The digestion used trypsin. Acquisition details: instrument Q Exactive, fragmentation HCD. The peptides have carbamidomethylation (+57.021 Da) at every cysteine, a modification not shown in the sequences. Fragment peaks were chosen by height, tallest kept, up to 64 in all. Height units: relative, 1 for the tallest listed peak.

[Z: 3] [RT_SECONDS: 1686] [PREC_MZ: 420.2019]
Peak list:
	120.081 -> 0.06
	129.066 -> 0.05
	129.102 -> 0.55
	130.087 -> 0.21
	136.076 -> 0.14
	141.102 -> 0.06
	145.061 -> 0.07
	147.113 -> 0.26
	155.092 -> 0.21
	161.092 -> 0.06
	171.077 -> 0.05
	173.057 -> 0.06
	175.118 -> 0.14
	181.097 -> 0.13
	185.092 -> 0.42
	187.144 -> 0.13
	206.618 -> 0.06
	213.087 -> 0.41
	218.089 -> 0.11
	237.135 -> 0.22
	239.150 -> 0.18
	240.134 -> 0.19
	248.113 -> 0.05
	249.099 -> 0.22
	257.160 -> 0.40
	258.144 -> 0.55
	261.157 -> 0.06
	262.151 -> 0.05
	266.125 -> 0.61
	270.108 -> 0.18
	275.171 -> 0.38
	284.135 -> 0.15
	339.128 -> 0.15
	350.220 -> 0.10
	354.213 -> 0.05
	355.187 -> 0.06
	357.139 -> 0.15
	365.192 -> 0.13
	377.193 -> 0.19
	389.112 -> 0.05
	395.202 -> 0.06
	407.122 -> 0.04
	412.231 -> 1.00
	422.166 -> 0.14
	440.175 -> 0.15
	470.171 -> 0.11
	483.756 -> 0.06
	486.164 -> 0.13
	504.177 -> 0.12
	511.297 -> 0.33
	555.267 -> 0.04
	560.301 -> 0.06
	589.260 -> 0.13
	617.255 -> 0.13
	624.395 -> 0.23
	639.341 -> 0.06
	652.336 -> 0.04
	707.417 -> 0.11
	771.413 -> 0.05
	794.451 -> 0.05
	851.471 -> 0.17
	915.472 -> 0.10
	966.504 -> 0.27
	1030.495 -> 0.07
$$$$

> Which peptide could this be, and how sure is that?
1. MPDGSM[Oxidation]LVHQK (99%)

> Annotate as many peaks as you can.
y1-H2O (129.102), y1-NH3 (130.087), y1 (147.113), y3²⁺ (206.618), y2-H2O (257.160), y2-NH3 (258.144), internal PDG (270.108), y2 (275.171), internal LVH (350.220), internal PDGS (357.139), internal VHQ (365.192), y3-NH3 (395.202), internal DGSM[Oxidation] (407.122), y3 (412.231), b5-H2O (470.171), internal PDGSM[Oxidation] (504.177), y4 (511.297), y10-H2O²⁺ (555.267), y5 (624.395), y6-CH4SO (707.417), y6 (771.413), y7-CH4SO (794.451), y8-CH4SO (851.471), y8 (915.472), y9-CH4SO (966.504), y9 (1030.495)

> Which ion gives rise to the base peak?
m/z: 412.231 | Ion: y3 | Description: the last 3 residues (HQK), charge 1+

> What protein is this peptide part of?
Mucin-2 (Fcgbp, E9Q9C6), residues 2511 to 2521; number of other genes with the same peptide: 1.

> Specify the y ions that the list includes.
y1, y2, y3, y4, y5, y6, y8 and y9.